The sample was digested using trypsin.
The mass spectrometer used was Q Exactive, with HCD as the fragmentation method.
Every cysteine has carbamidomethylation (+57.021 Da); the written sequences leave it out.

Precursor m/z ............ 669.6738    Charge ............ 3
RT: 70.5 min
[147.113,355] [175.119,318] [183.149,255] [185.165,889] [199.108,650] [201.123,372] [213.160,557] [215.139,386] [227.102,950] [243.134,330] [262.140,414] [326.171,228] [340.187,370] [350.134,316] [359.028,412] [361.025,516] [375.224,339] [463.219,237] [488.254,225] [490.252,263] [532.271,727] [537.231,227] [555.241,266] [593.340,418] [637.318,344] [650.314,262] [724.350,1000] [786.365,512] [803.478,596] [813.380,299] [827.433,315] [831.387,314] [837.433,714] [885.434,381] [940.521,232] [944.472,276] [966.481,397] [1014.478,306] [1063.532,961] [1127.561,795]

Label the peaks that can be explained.
ion	m/z
y1 +K	147.113
y2 +D	262.140
y3 +I	375.224
y4 +D	490.252
y5 +F	637.318
y6 +S	724.350
y7 +L	837.433
y8 +E	966.481
y9 +P	1063.532
y9 2+	532.271
b6	555.241
b8 +IY	831.387
b9 +L	944.472
b6-H2O	537.231
b7-H2O	650.314
b8-H2O	813.380
int PE-CO	199.108
int LS	201.123
int EL-CO	215.139
int PE	227.102
int EL	243.134
int PDL	326.171
int LPE	340.187
int SFD	350.134
int LSFD	463.219

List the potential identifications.
GN[Deamidated]GPDLIYLPELSFDIDK (prob. 95%)

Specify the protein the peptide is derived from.
Pyrophosphate--fructose 6-phosphate 1-phosphotransferase (pfp, A3DCA6, Acetivibrio thermocellus), residues 207 to 224.

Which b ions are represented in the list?
b6, b8 and b9.

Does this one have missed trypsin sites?
It has none.

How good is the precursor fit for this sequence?
The m/z should be 669.6701 in theory, so the error is +5.5 ppm.